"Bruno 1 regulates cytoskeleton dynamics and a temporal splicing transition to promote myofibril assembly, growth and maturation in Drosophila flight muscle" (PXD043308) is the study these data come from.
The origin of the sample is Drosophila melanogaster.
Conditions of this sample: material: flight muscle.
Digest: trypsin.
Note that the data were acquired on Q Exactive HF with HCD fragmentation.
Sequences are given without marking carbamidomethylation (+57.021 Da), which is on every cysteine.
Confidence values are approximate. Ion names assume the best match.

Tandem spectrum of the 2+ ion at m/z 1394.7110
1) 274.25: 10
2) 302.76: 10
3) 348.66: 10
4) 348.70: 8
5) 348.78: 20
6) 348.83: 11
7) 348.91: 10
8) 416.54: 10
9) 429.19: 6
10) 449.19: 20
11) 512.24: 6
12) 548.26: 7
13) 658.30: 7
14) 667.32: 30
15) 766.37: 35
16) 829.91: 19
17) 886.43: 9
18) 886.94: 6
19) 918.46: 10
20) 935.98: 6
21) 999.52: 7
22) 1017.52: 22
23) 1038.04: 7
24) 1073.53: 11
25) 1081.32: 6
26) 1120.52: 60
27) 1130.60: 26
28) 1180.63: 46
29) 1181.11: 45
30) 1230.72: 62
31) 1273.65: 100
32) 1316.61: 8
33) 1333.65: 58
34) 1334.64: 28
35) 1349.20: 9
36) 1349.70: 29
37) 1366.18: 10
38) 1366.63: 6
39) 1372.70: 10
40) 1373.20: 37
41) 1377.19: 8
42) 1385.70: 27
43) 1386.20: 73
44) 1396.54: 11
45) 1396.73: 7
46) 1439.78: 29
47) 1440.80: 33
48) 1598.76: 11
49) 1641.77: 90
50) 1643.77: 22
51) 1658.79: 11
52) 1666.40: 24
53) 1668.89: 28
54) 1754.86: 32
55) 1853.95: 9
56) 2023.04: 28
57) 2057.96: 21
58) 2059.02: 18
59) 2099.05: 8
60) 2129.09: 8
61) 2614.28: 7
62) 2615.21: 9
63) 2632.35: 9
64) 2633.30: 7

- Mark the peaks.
  429.19 (b4); 449.19 (y4); 512.24 (b5-H2O); 548.26 (y5); 766.37 (y7); 829.91 (y15^2+); 918.46 (b9); 935.98 (y17^2+); 999.52 (b10-H2O); 1017.52 (b10); 1038.04 (y19^2+); 1073.53 (y20^2+); 1120.52 (y10); 1130.60 (b11); 1180.63 (y22^2+); 1273.65 (y24^2+); 1316.61 (y12-NH3); 1333.65 (y12); 1385.70 (prec-H2O^2+); 1386.20 (prec-NH3^2+); 1641.77 (y15-NH3); 1658.79 (y15); 1668.89 (b16); 1754.86 (y16-NH3); 1853.95 (y17-NH3); 2023.04 (b19); 2129.09 (y20-NH3); 2614.28 (b25)

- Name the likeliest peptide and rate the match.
  IEGETLAGFVLPVEGRPQEFAVGCGR
Probability correct: 0.99

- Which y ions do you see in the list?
  y4, y5, y7, y10, y12, y15, y17, y19, y20, y22 and y24.

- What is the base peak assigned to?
  m/z 1273.65 is assigned as y24^2+, that is, the last 24 residues (GETLAGFVLPVEGRPQEFAVGCGR), charge 2+.